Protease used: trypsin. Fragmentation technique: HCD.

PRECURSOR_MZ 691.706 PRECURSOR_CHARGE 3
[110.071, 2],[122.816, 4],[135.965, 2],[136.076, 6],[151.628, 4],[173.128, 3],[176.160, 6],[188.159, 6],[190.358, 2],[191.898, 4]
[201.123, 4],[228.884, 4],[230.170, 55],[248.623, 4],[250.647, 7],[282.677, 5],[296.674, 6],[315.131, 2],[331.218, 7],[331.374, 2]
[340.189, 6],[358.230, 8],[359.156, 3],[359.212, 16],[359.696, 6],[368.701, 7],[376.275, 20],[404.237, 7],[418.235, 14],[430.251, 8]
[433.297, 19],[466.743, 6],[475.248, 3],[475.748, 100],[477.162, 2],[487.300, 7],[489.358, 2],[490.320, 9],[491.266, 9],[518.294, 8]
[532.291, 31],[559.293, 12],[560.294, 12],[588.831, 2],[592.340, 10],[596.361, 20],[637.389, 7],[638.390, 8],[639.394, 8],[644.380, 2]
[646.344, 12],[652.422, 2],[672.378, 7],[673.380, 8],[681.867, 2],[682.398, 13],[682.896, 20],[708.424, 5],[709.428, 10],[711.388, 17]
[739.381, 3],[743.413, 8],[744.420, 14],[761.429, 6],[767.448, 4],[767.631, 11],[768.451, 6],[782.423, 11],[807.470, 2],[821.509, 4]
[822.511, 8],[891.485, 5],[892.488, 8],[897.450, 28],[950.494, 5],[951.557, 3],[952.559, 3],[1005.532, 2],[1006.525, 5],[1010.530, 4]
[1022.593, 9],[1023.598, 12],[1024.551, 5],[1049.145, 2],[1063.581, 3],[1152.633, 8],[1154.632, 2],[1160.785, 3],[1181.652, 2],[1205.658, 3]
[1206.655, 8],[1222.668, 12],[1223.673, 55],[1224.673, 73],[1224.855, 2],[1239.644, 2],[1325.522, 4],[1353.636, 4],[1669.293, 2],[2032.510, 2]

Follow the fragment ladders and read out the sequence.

The precursor m/z of 691.706 at charge 3+ translates to a neutral mass of 2072.096 Da.

y ions: C-terminus first, starting mass water plus a proton (19.018):
y1 376.275: +357.257 = K(+229.16)
y2 433.297: +57.022 = G
y3 596.361: +163.064 = Y
y4 711.388: +115.027 = D
y5 782.423: +71.035 = A
y6 897.450: +115.027 = D
y7 1010.530: +113.080 = L/I
Mass difference, last y ion to MH+: 1062.57 = an open gap

Series: b; read from: N-terminus; start: a proton (1.007):
b1 358.230: +357.223 = Q with the terminal +229.16
b3 592.340: +234.110 = a gap that could be A + Y, or F + S, or H + P
b(n) 950.494: +358.154 = an open gap
b(n) 1063.581: +113.087 = L/I

Result: [+229.1629]-Q{234.110}{358.154}LLDADYGK[+229.1629], incomplete where a mass is shown. Any L could be I.

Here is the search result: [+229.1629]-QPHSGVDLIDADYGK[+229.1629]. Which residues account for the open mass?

The gap of 234.110 is PH, calculated 234.112.
The gap of 358.154 is SGVD, calculated 358.149.
Calculated mass 2072.094 Da; observed 2072.096 Da.

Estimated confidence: firm
Fragment annotation: imm. H at 110.071; imm. Y at 136.076; cleaved tag at 230.170; b3 2+ at 296.674; b4 2+ at 340.189; b1 at 358.230; internal SGVD at 359.156; b5-H2O 2+ at 359.696; b5 2+ at 368.701; y1 at 376.275; b6 2+ at 418.235; y2 at 433.297; b7-H2O 2+ at 466.743; b7 2+ at 475.748; b8 2+ at 532.291; b9 2+ at 588.831; b3 at 592.340; y3 at 596.361; b10 2+ at 646.344; b11 2+ at 681.867; y4 at 711.388; b12 2+ at 739.381; y5 at 782.423; y6 at 897.450; b7 at 950.494; y7 at 1010.530; b8 at 1063.581
Probably mixed in: [+229.1629]-EAELAFNK[+229.1629] (2+, m/z 690.40): b2 at 430.251; y2 at 490.320; b3 at 559.293; y3 at 637.389; b4 at 672.378; y4 at 708.424; b5 at 743.413; y5 at 821.509